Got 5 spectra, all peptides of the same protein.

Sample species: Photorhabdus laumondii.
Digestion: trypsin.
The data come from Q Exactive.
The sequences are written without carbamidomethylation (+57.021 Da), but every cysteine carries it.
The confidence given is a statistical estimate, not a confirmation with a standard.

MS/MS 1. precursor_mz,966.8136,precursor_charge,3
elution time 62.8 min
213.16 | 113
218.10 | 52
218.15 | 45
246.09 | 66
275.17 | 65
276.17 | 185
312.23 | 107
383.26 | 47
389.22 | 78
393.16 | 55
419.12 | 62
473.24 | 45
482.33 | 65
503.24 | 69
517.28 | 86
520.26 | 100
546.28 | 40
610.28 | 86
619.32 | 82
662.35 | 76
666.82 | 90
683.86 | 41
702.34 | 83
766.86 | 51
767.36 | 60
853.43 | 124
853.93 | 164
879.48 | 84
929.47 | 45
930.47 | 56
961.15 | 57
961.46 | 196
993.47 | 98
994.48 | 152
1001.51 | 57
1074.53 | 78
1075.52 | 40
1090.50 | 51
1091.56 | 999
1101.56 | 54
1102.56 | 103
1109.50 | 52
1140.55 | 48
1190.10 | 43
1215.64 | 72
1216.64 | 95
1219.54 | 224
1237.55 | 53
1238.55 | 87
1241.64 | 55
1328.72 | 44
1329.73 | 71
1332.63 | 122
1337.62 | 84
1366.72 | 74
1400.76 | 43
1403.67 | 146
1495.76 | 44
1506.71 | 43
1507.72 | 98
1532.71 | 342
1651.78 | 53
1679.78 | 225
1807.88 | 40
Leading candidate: NMFIRPSDEELAEFKPDFIVMNGAK - confident, 99%
Peak annotations:
213.16 | 113 none
218.10 | 52 a2
218.15 | 45 y2
246.09 | 66 b2
275.17 | 65 y3
276.17 | 185 FK internal
312.23 | 107 none
383.26 | 47 none
389.22 | 78 y4
393.16 | 55 b3
419.12 | 62 none
473.24 | 45 PDFI internal
482.33 | 65 none
503.24 | 69 none
517.28 | 86 none
520.26 | 100 y5
546.28 | 40 y10++
610.28 | 86 b10++
619.32 | 82 y6
662.35 | 76 b5
666.82 | 90 b11++
683.86 | 41 y12++
702.34 | 83 b12++
766.86 | 51 b13++
767.36 | 60 b13++ iso1
853.43 | 124 none
853.93 | 164 none
879.48 | 84 y8
929.47 | 45 none
930.47 | 56 none
961.15 | 57 none
961.46 | 196 b8
993.47 | 98 none
994.48 | 152 none
1001.51 | 57 none
1074.53 | 78 y10-NH3
1075.52 | 40 y10-NH3 iso1
1090.50 | 51 b9
1091.56 | 999 y10
1101.56 | 54 none
1102.56 | 103 none
1109.50 | 52 none
1140.55 | 48 b19++
1190.10 | 43 b20++
1215.64 | 72 none
1216.64 | 95 none
1219.54 | 224 b10
1237.55 | 53 none
1238.55 | 87 none
1241.64 | 55 none
1328.72 | 44 none
1329.73 | 71 none
1332.63 | 122 b11
1337.62 | 84 none
1366.72 | 74 y12
1400.76 | 43 none
1403.67 | 146 b12
1495.76 | 44 y13
1506.71 | 43 none
1507.72 | 98 none
1532.71 | 342 b13
1651.78 | 53 a14
1679.78 | 225 b14
1807.88 | 40 b15
Another precursor seems to contribute: IVVIGLVEDPDTYPMAAK, charge 2, m/z 966.01; its peaks: b2 213.16, b3 312.23, b5 482.33, y5 517.28, y9 993.47, y11 1237.55, y14 1506.71

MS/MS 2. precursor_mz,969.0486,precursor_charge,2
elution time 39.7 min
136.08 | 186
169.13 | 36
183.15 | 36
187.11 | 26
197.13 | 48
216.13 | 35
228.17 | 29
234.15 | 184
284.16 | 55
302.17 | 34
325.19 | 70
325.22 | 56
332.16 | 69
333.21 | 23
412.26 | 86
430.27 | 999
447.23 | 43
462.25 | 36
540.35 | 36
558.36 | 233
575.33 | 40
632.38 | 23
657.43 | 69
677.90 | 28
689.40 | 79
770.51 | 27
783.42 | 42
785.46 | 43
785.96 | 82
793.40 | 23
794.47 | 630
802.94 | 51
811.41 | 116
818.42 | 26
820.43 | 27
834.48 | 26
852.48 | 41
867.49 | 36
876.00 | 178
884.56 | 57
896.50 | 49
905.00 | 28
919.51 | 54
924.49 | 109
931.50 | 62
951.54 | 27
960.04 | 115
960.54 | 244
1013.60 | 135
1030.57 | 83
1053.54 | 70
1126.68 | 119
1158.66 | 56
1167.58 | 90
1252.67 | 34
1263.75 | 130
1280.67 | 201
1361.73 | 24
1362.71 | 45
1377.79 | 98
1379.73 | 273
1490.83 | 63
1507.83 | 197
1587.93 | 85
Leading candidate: VSYPINHIENIVKPVSK - confident, 99%
Peak annotations:
136.08 | 186 imm(Y)
169.13 | 36 PV-CO internal
183.15 | 36 none
187.11 | 26 b2
197.13 | 48 PV internal
216.13 | 35 y2-H2O
228.17 | 29 VK internal
234.15 | 184 y2
284.16 | 55 PVS internal
302.17 | 34 none
325.19 | 70 PIN internal
325.22 | 56 VKP internal
332.16 | 69 b3-H2O
333.21 | 23 y3
412.26 | 86 y4-H2O
430.27 | 999 y4
447.23 | 43 b4
462.25 | 36 PINH internal
540.35 | 36 y5-H2O
558.36 | 233 y5
575.33 | 40 PINHI internal
632.38 | 23 y11++
657.43 | 69 y6
677.90 | 28 none
689.40 | 79 y12++
770.51 | 27 y7
783.42 | 42 a7
785.46 | 43 y14-H2O++
785.96 | 82 y14-NH3++
793.40 | 23 b7-H2O
794.47 | 630 y14++
802.94 | 51 b14++
811.41 | 116 b7
818.42 | 26 none
820.43 | 27 none
834.48 | 26 none
852.48 | 41 b15++
867.49 | 36 y15-NH3++
876.00 | 178 y15++
884.56 | 57 y8
896.50 | 49 a8
905.00 | 28 none
919.51 | 54 y16++
924.49 | 109 b8
931.50 | 62 none
951.54 | 27 none
960.04 | 115 prec-H2O++
960.54 | 244 prec-NH3++
1013.60 | 135 y9
1030.57 | 83 none
1053.54 | 70 b9
1126.68 | 119 y10
1158.66 | 56 none
1167.58 | 90 b10
1252.67 | 34 a11
1263.75 | 130 y11
1280.67 | 201 b11
1361.73 | 24 b12-H2O
1362.71 | 45 b12-NH3
1377.79 | 98 y12
1379.73 | 273 b12
1490.83 | 63 none
1507.83 | 197 b13
1587.93 | 85 y14

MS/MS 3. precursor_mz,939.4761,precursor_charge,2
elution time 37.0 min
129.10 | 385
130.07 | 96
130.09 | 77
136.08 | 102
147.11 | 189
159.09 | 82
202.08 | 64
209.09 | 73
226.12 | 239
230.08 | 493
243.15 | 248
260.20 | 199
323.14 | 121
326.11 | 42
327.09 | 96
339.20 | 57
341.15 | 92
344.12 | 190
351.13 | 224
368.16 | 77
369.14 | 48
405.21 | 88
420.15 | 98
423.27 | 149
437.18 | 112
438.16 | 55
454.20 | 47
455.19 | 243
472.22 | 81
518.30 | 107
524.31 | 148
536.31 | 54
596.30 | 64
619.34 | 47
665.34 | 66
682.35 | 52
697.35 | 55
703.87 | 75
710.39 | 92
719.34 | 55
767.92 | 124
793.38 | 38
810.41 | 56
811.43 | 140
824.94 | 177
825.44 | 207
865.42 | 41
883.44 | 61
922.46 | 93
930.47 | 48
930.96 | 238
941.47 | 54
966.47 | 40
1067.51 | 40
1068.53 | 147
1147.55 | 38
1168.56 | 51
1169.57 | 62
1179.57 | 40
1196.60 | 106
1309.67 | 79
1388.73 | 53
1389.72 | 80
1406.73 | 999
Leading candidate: NDNKPLQQETWTYLK - confident, 99%
Peak annotations:
129.10 | 385 y1-H2O
130.07 | 96 none
130.09 | 77 y1-NH3
136.08 | 102 imm(Y)
147.11 | 189 y1
159.09 | 82 imm(W)
202.08 | 64 a2
209.09 | 73 none
226.12 | 239 none
230.08 | 493 b2
243.15 | 248 NK internal
260.20 | 199 y2
323.14 | 121 none
326.11 | 42 b3-H2O
327.09 | 96 b3-NH3
339.20 | 57 PLQ internal
341.15 | 92 none
344.12 | 190 b3
351.13 | 224 none
368.16 | 77 none
369.14 | 48 none
405.21 | 88 none
420.15 | 98 none
423.27 | 149 none
437.18 | 112 none
438.16 | 55 none
454.20 | 47 b4-H2O
455.19 | 243 b4-NH3
472.22 | 81 b4
518.30 | 107 none
524.31 | 148 y4
536.31 | 54 none
596.30 | 64 PLQQE internal
619.34 | 47 none
665.34 | 66 none
682.35 | 52 b6
697.35 | 55 PLQQET internal
703.87 | 75 y11++
710.39 | 92 y5
719.34 | 55 b12-H2O++
767.92 | 124 y12++
793.38 | 38 b7-NH3
810.41 | 56 b7
811.43 | 140 y6
824.94 | 177 y13++
825.44 | 207 y13++ iso1
865.42 | 41 none
883.44 | 61 none
922.46 | 93 y7-H2O
930.47 | 48 prec-H2O++
930.96 | 238 prec-NH3++
941.47 | 54 none
966.47 | 40 none
1067.51 | 40 b9
1068.53 | 147 y8
1147.55 | 38 none
1168.56 | 51 b10
1169.57 | 62 b10 iso1
1179.57 | 40 y9-NH3
1196.60 | 106 y9
1309.67 | 79 y10
1388.73 | 53 y11-H2O
1389.72 | 80 y11-NH3
1406.73 | 999 y11

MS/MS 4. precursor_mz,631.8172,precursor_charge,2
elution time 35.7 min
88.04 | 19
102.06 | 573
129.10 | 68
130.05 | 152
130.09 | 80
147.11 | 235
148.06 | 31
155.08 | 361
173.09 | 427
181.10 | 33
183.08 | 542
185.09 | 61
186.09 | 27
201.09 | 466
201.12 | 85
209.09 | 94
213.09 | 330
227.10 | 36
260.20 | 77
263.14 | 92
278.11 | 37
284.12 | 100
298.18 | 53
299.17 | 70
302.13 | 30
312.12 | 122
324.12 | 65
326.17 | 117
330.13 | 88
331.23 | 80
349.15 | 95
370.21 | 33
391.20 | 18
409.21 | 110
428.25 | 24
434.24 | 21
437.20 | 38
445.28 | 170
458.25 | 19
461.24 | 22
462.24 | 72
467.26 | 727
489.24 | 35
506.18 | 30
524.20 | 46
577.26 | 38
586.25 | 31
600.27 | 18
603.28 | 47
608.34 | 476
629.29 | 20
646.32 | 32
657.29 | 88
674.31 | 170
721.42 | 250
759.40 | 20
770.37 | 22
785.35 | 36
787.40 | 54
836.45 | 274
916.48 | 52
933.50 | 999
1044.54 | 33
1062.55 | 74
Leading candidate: EAEPDIYNAIK - confident, 99%
Peak annotations:
88.04 | 19 imm(D)
102.06 | 573 a1
129.10 | 68 y1-H2O
130.05 | 152 none
130.09 | 80 y1-NH3
147.11 | 235 y1
148.06 | 31 none
155.08 | 361 none
173.09 | 427 a2
181.10 | 33 none
183.08 | 542 b2-H2O
185.09 | 61 PD-CO internal
186.09 | 27 NA internal
201.09 | 466 b2
201.12 | 85 none
209.09 | 94 EP-H2O internal
213.09 | 330 PD internal
227.10 | 36 EP internal
260.20 | 77 y2
263.14 | 92 none
278.11 | 37 YN internal
284.12 | 100 none
298.18 | 53 none
299.17 | 70 NAI internal
302.13 | 30 a3
312.12 | 122 b3-H2O
324.12 | 65 none
326.17 | 117 PDI internal
330.13 | 88 b3
331.23 | 80 y3
349.15 | 95 YNA internal
370.21 | 33 none
391.20 | 18 IYN internal
409.21 | 110 none
428.25 | 24 y4-NH3
434.24 | 21 none
437.20 | 38 none
445.28 | 170 y4
458.25 | 19 y8-H2O++
461.24 | 22 none
462.24 | 72 IYNA internal
467.26 | 727 y8++
489.24 | 35 PDIY internal
506.18 | 30 none
524.20 | 46 b5-H2O
577.26 | 38 none
586.25 | 31 none
600.27 | 18 none
603.28 | 47 PDIYN internal
608.34 | 476 y5
629.29 | 20 none
646.32 | 32 none
657.29 | 88 none
674.31 | 170 PDIYNA internal
721.42 | 250 y6
759.40 | 20 none
770.37 | 22 none
785.35 | 36 none
787.40 | 54 none
836.45 | 274 y7
916.48 | 52 y8-NH3
933.50 | 999 y8
1044.54 | 33 y9-H2O
1062.55 | 74 y9

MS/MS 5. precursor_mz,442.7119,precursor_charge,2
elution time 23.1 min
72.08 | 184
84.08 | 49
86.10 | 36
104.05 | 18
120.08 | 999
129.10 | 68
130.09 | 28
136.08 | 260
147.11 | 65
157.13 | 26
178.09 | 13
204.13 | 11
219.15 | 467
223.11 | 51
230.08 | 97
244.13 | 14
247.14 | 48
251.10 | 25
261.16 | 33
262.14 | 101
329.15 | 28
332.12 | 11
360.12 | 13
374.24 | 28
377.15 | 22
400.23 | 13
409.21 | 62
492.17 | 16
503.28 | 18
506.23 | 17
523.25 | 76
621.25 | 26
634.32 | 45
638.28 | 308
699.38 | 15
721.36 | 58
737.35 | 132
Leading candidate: FVDNFDK - confident, 99%
Peak annotations:
72.08 | 184 imm(V)
84.08 | 49 imm(K-NH3)
86.10 | 36 none
104.05 | 18 none
120.08 | 999 imm(F)
129.10 | 68 y1-H2O
130.09 | 28 y1-NH3
136.08 | 260 none
147.11 | 65 y1
157.13 | 26 none
178.09 | 13 none
204.13 | 11 none
219.15 | 467 a2
223.11 | 51 none
230.08 | 97 DN internal
244.13 | 14 y2-H2O
247.14 | 48 b2
251.10 | 25 none
261.16 | 33 none
262.14 | 101 y2
329.15 | 28 VDN internal
332.12 | 11 none
360.12 | 13 none
374.24 | 28 none
377.15 | 22 DNF internal
400.23 | 13 none
409.21 | 62 y3
492.17 | 16 DNFD internal
503.28 | 18 none
506.23 | 17 y4-NH3
523.25 | 76 y4
621.25 | 26 y5-NH3
634.32 | 45 none
638.28 | 308 y5
699.38 | 15 none
721.36 | 58 none
737.35 | 132 y6
Another precursor seems to contribute: YSMELGGK, charge 2, m/z 442.71; its peaks: y2 204.13, b2 251.10, y3 261.16, y4 374.24, y5 503.28, y6 634.32, y7 721.36

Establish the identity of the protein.
Phosphoenolpyruvate carboxykinase (ATP) (pckA, Q7NA45).

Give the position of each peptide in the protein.
NDNKPLQQETWTYLK (91-105), NMFIRPSDEELAEFKPDFIVMNGAK (149-173), EAEPDIYNAIK (294-304), VSYPINHIENIVKPVSK (333-349), FVDNFDK (516-522).

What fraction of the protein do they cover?
Sequence coverage: 75/539 residues, 14%.